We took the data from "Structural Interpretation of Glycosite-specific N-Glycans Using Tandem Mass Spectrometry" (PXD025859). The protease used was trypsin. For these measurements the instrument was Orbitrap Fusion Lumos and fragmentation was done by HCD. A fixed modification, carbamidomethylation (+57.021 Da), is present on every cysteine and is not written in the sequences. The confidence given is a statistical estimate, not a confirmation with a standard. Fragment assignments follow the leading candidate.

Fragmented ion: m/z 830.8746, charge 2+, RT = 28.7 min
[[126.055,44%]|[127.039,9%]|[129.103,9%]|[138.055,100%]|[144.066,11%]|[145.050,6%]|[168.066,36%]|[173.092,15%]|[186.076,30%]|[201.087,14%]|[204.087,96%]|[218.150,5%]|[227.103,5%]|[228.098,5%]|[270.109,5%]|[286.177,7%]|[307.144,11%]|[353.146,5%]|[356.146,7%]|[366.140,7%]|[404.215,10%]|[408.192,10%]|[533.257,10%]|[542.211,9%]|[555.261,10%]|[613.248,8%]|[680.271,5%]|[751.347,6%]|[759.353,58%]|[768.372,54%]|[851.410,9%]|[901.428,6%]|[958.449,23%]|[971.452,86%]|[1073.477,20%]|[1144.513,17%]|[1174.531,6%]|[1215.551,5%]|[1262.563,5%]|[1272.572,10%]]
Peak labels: 129.103 -> y1-18 | 173.092 -> a2 | 201.087 -> b2 | 218.150 -> y2 | 270.109 -> b3-18 | 356.146 -> int(PEE) | 404.215 -> y4 | 533.257 -> y5 | 542.211 -> int(PEEGE) | 613.248 -> int(PEEGEA) | 759.353 -> y7 | 901.428 -> y9 | 958.449 -> y10 | 1073.477 -> y11 | 1144.513 -> y12 | 1215.551 -> y13 | 1272.572 -> y14
Suggested sequence: AESTGAADGAAPEEGEAK - 99%
Molecular formula: C66H105N19O31; Theoretical neutral mass: 1659.7224 Da; Explained intensity: 29%; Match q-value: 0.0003; Organism: Mus musculus; Observed mass: 1659.735 Da